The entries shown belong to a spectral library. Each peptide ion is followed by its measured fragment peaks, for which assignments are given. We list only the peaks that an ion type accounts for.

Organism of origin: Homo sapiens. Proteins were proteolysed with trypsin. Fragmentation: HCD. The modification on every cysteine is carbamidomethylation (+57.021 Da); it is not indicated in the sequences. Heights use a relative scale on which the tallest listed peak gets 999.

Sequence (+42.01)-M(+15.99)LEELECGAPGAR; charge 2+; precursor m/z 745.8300
133.044	29	imm C(cam)
158.093	24	y1-NH3
175.119	163	y1
190.054	725	b1
215.140	103	int LE-CO
243.134	327	int LE
246.156	23	y2
259.093	49	int EE
303.139	284	b2
372.176	417	int LEE
383.204	134	y4-NH3
400.231	999	y4
404.182	33	a3
432.181	250	b3
471.271	52	y5
528.290	222	y6
561.223	310	b4
674.307	107	b5
688.320	384	y7
817.359	427	y8
930.449	276	y9
1059.487	328	y10
1188.533	117	y11
1301.628	49	y12
1302.634	50	y12 iso1
Assignment confidence: 90%

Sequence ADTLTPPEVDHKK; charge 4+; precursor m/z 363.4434
102.055	85	imm E
110.071	271	imm H
129.102	999	y1-H2O
130.086	224	y1-NH3
147.113	314	y1
159.077	80	a2
187.071	117	b2
206.636	65	y3++
257.197	39	y2-H2O
270.108	285	b3-H2O
275.208	95	y2
288.118	352	b3
317.176	85	y8+++
352.160	48	int VDH
373.206	50	a4
383.191	85	b4-H2O
401.200	47	b4
412.266	182	y3
417.726	167	y7-H2O++
426.732	341	y7++
441.197	78	int PEVD
466.253	78	y8-H2O++
475.258	212	y8++
480.257	60	int VDHK
527.291	75	y4
578.257	64	int PEVDH
626.362	107	y5
706.350	100	int PEVDHK
737.385	59	y6-H2O
755.405	116	y6
852.457	156	y7
Assignment confidence: 99%

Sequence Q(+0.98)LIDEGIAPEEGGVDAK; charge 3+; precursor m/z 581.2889
129.102	196	y1-H2O
130.086	105	y1-NH3
141.102	91	int AP-CO
143.117	51	int GI-CO
147.113	138	y1
159.076	99	int EG-CO
169.096	53	int AP
171.113	68	int GI
187.071	216	int EG
199.108	239	int PE-CO
200.139	59	y2-H2O
201.123	101	y2-NH3
215.139	175	a2
217.081	64	int DE-CO
218.150	441	y2
225.122	46	b2-H2O
227.102	337	int PE
229.118	118	int ID
242.149	54	int GIA
243.133	122	b2
245.076	146	int DE
286.139	59	int VDA
298.138	55	int APE
300.152	83	int EGI
302.098	303	int DEG
329.145	41	int GGVD
333.176	151	y3
338.206	55	b3-H2O
356.145	136	int PEE
358.160	60	int IDE
415.181	200	int IDEG
442.211	93	y9-H2O++
451.216	999	y9++
453.234	75	b4-H2O
486.735	129	y10++
489.267	72	y5
546.287	418	y6
629.312	54	a6
639.298	167	b6-H2O
657.312	354	b6
675.329	481	y7
742.397	46	a7
752.383	57	b7-H2O
770.394	95	b7
786.363	125	y8-H2O
804.371	291	y8
841.424	49	b8
883.412	51	y9-H2O
901.424	833	y9
972.463	130	y10
Assignment confidence: 98%

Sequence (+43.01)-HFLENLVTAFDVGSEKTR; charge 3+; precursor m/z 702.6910
120.081	397	imm F
145.098	63	int TA-CO
153.077	268	a1
173.092	95	int TA
175.119	174	y1
181.072	300	b1
183.113	88	int VT-H2O
200.140	69	int NL-CO
201.124	71	int VT
226.082	50	int EN-H2O
228.135	46	int NL
233.166	73	int FL-CO
235.108	128	int FD-CO
244.093	80	int EN
261.161	59	int FL
263.102	104	int FD
276.167	79	y2
310.672	48	y5++
327.203	55	int NLV
328.141	311	b2
334.141	84	int AFD
339.182	135	y6++
357.178	152	int LEN
388.717	149	y7++
404.261	150	y3
435.188	75	int TAFD
441.224	106	b3
446.231	50	y8++
490.256	89	b8-H2O++
490.749	73	b8-NH3++
499.262	51	b8++
504.246	46	int FLEN
519.766	59	y9++
520.269	59	y9++ iso1
533.303	95	y4
555.283	54	y10++
570.267	202	b4
620.336	137	y5
656.319	51	a5
659.350	56	y6-H2O
660.334	77	y6-NH3
667.283	310	b5-NH3
677.358	999	y6
684.311	620	b5
758.415	58	y7-H2O
759.399	49	y7-NH3
776.427	754	y7
780.367	293	b6-NH3
797.394	433	b6
874.431	87	y8-NH3
879.438	93	b7-NH3
891.453	711	y8
896.462	101	b7
1038.519	517	y9
1109.560	412	y10
1210.607	743	y11
1309.674	136	y12
Assignment confidence: 99%

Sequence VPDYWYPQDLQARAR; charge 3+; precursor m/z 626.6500
136.076	222	imm Y
159.091	321	imm W
169.133	124	a2
175.119	98	y1
185.092	133	int PD-CO
197.128	76	b2
213.087	449	int PD
312.155	113	b3
322.154	86	int YW-CO
341.145	65	int PQD
350.148	93	int YW
357.722	226	y6++
376.150	322	int PDY
465.175	50	int DYW
519.281	125	y9-NH3++
527.790	999	y9++
562.227	97	int PDYW
593.624	495	y14+++
600.811	58	y10-NH3++
609.322	801	y10++
702.361	753	y11++
783.893	819	y12++
841.407	755	y13++
889.932	303	y14++
1037.544	113	y9-NH3
1054.570	76	y9
Assignment confidence: 99%